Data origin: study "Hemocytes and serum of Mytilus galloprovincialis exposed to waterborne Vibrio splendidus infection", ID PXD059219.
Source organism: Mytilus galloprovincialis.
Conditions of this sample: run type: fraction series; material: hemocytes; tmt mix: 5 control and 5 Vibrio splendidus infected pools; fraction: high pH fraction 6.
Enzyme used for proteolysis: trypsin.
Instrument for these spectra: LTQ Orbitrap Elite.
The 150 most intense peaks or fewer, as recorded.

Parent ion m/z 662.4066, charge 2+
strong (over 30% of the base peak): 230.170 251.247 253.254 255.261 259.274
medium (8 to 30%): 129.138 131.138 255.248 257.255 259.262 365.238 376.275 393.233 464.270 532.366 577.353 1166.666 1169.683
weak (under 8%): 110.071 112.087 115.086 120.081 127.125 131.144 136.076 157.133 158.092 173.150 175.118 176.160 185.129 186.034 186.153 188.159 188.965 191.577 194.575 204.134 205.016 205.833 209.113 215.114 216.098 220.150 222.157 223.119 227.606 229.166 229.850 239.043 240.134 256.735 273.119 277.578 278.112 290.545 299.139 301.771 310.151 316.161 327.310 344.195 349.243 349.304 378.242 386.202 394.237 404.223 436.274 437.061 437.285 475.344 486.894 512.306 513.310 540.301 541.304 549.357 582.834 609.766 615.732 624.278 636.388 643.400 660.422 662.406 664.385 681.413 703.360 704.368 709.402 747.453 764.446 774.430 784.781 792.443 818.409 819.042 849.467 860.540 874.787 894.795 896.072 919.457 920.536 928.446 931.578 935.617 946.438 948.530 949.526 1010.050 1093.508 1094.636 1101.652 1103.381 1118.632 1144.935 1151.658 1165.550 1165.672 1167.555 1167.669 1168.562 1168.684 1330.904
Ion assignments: y1 at 376.275, y2 at 475.344, y3 at 532.366, y4 at 660.422, y5 at 747.453, y6 at 860.540, y7 at 931.578, b1 at 393.233, b2 at 464.270, b3 at 577.353, b4 at 664.385, b5 at 792.443, b6 at 849.467, b7 at 948.530, y4-NH3 at 643.400, b5-H2O at 774.430, a1 at 365.238, a2 at 436.274, a3 at 549.357, a4 at 636.388, a5 at 764.446, a7 at 920.536, precursor(2+) at 662.406, SQG internal at 273.119, LSQG internal at 386.202, imm Y at 136.076, intact tag at 230.170, tag reporter at 127.125, tag reporter at 129.138, tag reporter at 131.138, tag reporter at 131.144, b1 iso1 at 394.237, b7 iso1 at 949.526
ID: (tmt)-YALSQGVK(tmt)
Chance of being right: 99%
Calculated monoisotopic mass: 1322.7964 Da; Precursor error: +1.7 ppm; Explained intensity: 33%; Bonds covered: 7 of 7; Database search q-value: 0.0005; Measured neutral mass: 1322.799 Da; Residues the ladder does not order: none